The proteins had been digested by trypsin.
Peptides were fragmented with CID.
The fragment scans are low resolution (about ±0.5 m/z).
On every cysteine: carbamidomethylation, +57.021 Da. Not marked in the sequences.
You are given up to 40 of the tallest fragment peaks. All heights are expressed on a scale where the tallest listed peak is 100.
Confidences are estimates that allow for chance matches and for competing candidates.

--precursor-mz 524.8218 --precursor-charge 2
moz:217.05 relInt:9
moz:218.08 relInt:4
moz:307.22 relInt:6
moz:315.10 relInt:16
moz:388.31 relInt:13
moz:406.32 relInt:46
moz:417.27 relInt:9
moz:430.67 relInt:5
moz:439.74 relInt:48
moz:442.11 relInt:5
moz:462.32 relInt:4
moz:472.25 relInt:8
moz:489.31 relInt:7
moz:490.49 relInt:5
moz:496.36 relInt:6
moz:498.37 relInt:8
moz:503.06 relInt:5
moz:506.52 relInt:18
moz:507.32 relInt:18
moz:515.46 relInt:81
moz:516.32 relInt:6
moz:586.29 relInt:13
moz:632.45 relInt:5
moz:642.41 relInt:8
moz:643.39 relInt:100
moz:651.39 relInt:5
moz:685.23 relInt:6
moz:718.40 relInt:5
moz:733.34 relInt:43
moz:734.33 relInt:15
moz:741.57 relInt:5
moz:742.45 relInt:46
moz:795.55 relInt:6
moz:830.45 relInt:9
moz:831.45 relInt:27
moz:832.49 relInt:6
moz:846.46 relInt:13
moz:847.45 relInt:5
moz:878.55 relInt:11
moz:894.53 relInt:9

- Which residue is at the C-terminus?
  K, that is, lysine.

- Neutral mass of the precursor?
  1047.629 Da, found by subtracting 1.00728 from the m/z and multiplying the difference by 2.

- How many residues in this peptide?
  Length: 9 residues.

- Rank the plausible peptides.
  GLK[+8.0142]VPEYVK[+8.0142]
Estimated confidence: 0.99

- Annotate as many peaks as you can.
  307.22  b(3)
388.31  b(4)-H2O
406.32  b(4)
417.27  y(3)
439.74  y(7)^2
496.36  y(8)^2
515.46  p-H2O^2
632.45  b(6)
643.39  y(5)
742.45  y(6)
795.55  b(7)
878.55  y(7)
894.53  b(8)

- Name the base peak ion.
  The ion observed at m/z 643.39 is y(5). It represents the last 5 residues (PEYVK), charge 1+.

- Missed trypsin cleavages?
  No site was missed.